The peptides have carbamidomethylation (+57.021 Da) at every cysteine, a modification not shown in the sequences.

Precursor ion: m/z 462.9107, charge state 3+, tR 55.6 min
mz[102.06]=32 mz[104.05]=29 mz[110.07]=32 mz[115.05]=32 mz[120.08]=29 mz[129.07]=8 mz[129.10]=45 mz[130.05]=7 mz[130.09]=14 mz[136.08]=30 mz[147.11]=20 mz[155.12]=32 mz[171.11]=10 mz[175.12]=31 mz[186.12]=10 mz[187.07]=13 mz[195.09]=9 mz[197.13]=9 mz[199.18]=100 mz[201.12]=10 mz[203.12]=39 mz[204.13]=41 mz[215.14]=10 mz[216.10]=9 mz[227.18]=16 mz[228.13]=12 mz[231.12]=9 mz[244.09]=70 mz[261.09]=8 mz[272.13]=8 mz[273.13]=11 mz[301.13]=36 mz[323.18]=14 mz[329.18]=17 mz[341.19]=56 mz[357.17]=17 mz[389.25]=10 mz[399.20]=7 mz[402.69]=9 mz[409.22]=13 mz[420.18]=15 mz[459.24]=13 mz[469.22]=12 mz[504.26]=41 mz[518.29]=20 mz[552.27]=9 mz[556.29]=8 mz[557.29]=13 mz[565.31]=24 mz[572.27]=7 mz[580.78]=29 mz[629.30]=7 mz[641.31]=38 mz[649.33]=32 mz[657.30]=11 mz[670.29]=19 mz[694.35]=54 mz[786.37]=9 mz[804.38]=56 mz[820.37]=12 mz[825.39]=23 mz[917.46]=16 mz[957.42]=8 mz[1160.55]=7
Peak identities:
y1 +K	147.11
y2 +G	204.13
y3 +H	341.19
y4 +Y	504.26
y5 +H	641.31
y6 +Y	804.38
y6++	402.69
y7 +I	917.46
y7++	459.24
y9++ +GE	552.27
y10 +G	1160.55
y10++	580.78
b2 +LL	227.18
y1-H2O	129.10
y1-NH3	130.09
y2-H2O	186.12
y3-H2O	323.18
a2	199.18
internal-LGG	228.13
internal-GGE	244.09
internal-LGGE	357.17
E immonium	102.06
H immonium	110.07
Y immonium	136.08
Rank 1: LLGGEIYHYHGK
Conf.: 99%
Molecular formula: C65H95N17O17
Calculated monoisotopic mass: 1385.7092 Da
Mass error: +0.8 ppm
Backbone bonds with an ion: 9 of 11
Observed mass: 1385.710 Da
Stretches of unproven order: G4-E5

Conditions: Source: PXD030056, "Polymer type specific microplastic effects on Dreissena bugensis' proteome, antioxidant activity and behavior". The sample comes from Dreissena rostriformis bugensis. The protease used was trypsin. Which instrument? Q Exactive HF-X.